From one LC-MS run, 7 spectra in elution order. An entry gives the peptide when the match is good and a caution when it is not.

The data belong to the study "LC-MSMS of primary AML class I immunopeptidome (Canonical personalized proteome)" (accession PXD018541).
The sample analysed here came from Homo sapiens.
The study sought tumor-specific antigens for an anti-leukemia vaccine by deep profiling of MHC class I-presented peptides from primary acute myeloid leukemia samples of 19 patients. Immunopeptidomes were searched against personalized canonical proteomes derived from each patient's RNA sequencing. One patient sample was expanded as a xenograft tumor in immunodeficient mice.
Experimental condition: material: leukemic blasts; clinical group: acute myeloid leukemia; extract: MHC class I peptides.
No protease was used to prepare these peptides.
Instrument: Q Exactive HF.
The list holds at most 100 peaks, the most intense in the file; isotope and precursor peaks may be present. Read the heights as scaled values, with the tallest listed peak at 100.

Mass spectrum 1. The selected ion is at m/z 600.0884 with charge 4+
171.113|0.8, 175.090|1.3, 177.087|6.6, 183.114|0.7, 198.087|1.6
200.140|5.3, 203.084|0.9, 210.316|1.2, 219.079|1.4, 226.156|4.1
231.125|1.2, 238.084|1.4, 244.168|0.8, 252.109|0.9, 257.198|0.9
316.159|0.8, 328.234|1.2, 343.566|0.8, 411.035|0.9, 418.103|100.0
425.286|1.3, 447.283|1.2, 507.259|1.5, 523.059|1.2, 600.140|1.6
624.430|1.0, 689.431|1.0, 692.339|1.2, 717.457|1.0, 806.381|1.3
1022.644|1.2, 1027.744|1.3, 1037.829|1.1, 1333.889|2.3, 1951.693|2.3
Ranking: {"AKKHNKKGLKKMQANNAKAMSA": "probable, 90%"}
Precursor error: -0.5 ppm
Share of listed intensity explained: 12%
Peak assignments:
ion	m/z
y2	177.087
b2-NH3	183.114
b2	200.140
b3	328.234
b4-H2O	447.283
y5	507.259
y7	692.339
y8	806.381

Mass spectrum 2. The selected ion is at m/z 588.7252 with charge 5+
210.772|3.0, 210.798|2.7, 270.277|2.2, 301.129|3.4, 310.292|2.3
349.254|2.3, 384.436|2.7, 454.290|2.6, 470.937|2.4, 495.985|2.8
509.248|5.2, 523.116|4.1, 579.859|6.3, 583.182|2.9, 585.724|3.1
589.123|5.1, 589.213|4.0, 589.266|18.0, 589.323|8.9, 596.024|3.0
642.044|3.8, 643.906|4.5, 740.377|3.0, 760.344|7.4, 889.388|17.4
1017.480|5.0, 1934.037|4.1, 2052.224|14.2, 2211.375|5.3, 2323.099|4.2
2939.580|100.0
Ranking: {"KARRKLIYEKAKHYHKEYRQMY": "probable, 90%"}
Precursor error: +1.1 ppm
Share of listed intensity explained: 59%
Peak assignments:
ion	m/z
b12+++	495.985
y7++	509.248
b9++	579.859
b14+++	596.024
b10++	643.906
y5	760.344
y6	889.388
y7	1017.480
precursor	2939.580

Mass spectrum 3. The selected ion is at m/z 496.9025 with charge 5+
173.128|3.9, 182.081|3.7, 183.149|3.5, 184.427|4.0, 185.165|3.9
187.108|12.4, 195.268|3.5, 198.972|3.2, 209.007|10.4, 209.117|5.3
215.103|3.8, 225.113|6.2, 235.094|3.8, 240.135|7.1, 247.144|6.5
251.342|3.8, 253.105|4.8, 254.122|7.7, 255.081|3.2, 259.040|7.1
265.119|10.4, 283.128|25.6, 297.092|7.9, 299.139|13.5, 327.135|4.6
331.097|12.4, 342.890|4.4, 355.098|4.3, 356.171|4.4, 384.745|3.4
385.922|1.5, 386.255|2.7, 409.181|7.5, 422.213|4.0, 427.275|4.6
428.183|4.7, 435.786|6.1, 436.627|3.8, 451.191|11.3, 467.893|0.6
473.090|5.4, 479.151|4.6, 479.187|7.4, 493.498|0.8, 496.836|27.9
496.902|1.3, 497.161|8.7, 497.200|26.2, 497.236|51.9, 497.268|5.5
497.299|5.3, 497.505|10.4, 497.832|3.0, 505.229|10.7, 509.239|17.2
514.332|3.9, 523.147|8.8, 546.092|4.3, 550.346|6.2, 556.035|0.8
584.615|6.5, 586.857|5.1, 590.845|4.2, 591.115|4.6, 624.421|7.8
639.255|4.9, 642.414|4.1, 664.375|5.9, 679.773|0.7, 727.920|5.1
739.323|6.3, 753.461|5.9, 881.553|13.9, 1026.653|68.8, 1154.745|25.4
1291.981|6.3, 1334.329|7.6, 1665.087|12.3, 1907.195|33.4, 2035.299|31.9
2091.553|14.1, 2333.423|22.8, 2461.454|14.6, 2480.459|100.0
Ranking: {"GRVRTKTVKKAARVIIEKYYT": "probable, 90%"}
Precursor error: +0.4 ppm
Share of listed intensity explained: 26%
Peak assignments:
ion	m/z
y2-H2O	265.119
y2	283.128
b9+++	342.890
int KAAR	427.275
y3-H2O	428.183
precursor-NH3^5	493.498
precursor^5	496.902
y12++	727.920
b9	1026.653
b10	1154.745
b15	1665.087
b17	1907.195
b18	2035.299

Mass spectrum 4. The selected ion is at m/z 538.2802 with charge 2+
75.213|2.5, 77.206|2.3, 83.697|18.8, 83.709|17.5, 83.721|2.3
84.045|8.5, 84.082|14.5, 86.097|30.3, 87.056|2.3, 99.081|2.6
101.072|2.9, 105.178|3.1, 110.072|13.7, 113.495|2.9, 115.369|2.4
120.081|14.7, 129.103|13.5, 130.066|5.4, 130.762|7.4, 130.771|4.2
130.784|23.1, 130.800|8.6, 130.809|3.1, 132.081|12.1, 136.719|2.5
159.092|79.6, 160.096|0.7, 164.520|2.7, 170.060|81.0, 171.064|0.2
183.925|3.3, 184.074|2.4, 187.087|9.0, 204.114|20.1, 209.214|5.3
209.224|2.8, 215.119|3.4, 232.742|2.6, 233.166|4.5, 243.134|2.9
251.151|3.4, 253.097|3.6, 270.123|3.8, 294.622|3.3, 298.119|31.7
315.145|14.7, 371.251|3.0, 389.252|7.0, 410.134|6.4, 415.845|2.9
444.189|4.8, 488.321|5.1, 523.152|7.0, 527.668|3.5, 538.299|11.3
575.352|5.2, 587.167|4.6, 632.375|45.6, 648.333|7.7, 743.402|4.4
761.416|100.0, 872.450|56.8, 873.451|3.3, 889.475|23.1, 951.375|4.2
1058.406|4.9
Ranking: {"WQEGSVTRL": "secure, 99%"}
Precursor error: +0.0 ppm
Share of listed intensity explained: 52%
Peak assignments:
ion	m/z
imm. E-H2O	84.045
imm. L/I	86.097
imm. Q	101.072
imm. W	159.092
imm. W M+1	160.096
b2-NH3	298.119
b2	315.145
y3	389.252
b3	444.189
y4	488.321
y5	575.352
y6	632.375
y7-H2O	743.402
y7	761.416
y8-NH3	872.450
y8-NH3 M+1	873.451
y8	889.475

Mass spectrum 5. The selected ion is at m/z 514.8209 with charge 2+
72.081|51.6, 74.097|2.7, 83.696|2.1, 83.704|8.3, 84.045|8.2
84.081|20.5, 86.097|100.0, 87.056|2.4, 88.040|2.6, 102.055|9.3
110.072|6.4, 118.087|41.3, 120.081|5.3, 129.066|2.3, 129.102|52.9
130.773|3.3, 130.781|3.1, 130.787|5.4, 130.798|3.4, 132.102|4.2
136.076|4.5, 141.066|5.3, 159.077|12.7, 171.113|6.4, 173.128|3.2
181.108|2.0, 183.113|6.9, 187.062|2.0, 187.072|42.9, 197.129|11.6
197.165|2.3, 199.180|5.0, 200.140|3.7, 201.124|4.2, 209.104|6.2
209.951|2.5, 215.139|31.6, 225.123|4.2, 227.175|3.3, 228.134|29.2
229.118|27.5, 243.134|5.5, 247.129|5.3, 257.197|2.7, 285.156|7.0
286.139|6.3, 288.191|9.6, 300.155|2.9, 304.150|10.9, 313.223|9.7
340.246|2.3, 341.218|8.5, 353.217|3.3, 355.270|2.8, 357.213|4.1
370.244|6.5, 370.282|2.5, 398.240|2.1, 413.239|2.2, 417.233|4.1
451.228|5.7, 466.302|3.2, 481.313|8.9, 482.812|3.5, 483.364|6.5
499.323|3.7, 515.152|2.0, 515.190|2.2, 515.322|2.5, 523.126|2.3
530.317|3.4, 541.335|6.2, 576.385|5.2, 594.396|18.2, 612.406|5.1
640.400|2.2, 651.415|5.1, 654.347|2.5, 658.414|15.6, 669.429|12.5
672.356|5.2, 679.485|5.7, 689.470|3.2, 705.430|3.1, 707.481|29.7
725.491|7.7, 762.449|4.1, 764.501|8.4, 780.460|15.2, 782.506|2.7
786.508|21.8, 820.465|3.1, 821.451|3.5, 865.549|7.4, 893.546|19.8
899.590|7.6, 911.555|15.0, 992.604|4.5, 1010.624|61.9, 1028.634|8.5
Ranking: {"ELKKLIGEV": "secure, 99%"}
Precursor error: -0.5 ppm
Share of listed intensity explained: 59%
Peak assignments:
ion	m/z
imm. V	72.081
imm. E-H2O	84.045
imm. K-NH3	84.081
imm. L/I	86.097
a1	102.055
y1	118.087
int GE-CO	159.077
int IG	171.113
int GE	187.072
int LI-CO	199.180
a2	215.139
b2-H2O	225.123
int LI	227.175
y2-H2O	229.118
b2	243.134
y2	247.129
int KK	257.197
y3-H2O	286.139
int IGE	300.155
y3	304.150
b3-H2O	353.217
int KLI	355.270
int LKK	370.282
int LIGE	413.239
y4	417.233
b4-H2O	481.313
int LKKL	483.364
b4	499.323
y5	530.317
b5-H2O	594.396
b5	612.406
y6-H2O	640.400
y6	658.414
b6-H2O	707.481
b6	725.491
b7-H2O	764.501
b7	782.506
y7	786.508
b8-H2O	893.546
y8	899.590
b8	911.555
precursor	1028.634

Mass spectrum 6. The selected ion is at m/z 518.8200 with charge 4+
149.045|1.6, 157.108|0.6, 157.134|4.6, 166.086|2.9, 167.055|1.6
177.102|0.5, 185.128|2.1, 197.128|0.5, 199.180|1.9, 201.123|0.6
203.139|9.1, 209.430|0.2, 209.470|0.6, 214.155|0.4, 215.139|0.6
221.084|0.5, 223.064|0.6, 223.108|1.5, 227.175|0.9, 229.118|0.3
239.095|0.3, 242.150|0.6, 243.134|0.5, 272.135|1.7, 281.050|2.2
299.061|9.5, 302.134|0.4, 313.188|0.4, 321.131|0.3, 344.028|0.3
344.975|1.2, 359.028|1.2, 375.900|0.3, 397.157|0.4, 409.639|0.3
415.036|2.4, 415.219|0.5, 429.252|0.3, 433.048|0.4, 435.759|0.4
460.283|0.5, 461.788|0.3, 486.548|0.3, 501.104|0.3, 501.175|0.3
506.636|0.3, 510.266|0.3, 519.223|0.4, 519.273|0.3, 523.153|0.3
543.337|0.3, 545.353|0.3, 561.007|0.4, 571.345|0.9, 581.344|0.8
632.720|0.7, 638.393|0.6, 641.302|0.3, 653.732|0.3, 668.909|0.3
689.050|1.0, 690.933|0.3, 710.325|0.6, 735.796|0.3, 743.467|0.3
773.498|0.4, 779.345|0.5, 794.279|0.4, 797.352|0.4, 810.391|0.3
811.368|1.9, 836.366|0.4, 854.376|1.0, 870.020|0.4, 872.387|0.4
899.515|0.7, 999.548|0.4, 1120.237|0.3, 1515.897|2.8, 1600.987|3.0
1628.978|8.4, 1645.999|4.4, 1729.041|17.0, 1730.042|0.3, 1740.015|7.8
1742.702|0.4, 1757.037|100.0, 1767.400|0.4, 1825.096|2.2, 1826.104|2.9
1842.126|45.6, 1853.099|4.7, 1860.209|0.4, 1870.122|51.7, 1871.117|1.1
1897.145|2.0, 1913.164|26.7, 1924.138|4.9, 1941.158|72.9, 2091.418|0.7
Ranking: {"RDNKKTRIIPRHLQLAI": "probable, 90%"}
Precursor error: +0.9 ppm
Share of listed intensity explained: 84%
Peak assignments:
ion	m/z
y2-H2O	185.128
int II-CO	199.180
y2	203.139
int LQ-CO	214.155
int II	227.175
int LQ	242.150
b2	272.135
int QLA	313.188
b9+++	375.900
b11+++	460.283
b14-H2O++	870.020
b7	899.515
b12	1515.897
a13	1600.987
b13	1628.978
a14	1729.041
a14 M+1	1730.042
b14-NH3	1740.015
b14	1757.037
a15	1842.126
b15-NH3	1853.099
b15	1870.122
b15 M+1	1871.117
a16	1913.164
b16-NH3	1924.138
b16	1941.158

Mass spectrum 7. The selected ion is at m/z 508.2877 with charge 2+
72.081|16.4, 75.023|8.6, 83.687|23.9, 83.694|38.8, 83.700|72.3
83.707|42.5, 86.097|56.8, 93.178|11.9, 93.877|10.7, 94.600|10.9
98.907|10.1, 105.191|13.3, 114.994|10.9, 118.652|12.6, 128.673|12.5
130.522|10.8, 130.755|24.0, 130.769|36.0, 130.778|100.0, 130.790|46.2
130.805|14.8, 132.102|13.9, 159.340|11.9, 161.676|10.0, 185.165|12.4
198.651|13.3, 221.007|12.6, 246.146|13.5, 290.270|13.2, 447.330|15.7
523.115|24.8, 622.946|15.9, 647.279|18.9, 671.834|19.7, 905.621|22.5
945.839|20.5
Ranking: unknown